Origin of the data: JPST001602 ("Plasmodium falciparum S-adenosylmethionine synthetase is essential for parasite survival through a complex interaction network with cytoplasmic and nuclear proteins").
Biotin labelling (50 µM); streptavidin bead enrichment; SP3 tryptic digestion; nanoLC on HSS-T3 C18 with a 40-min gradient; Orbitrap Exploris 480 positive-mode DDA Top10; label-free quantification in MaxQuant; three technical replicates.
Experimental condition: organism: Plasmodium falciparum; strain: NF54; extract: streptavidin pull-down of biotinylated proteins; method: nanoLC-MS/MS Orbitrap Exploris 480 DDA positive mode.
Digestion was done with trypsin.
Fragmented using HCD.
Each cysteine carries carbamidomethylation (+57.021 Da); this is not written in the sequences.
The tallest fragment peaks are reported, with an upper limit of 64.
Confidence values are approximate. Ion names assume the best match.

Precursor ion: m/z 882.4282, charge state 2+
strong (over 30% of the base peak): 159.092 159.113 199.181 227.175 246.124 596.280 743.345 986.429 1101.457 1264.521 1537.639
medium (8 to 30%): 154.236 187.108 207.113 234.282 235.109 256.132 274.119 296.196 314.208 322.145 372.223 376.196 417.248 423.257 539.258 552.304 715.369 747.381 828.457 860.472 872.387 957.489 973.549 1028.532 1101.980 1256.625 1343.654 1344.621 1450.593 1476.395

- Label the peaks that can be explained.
  159.113: a2
187.108: b2
256.132: b3-18
423.257: y3
552.304: y4
715.369: y5
828.457: y6
957.489: y7
1028.532: y8
1256.625: y10
1343.654: y11

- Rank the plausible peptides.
    SVSFSNNAELYEYIK | 0.99
Further peaks fit a co-eluting peptide: LISWYDNEFGYSNR [z=2] - b2 227.175, b3 314.208, y3 376.196, y4 539.258, y5 596.280, y6 743.345, y7 872.387, y8 986.429, y9 1101.457, y10 1264.521, y12 1537.639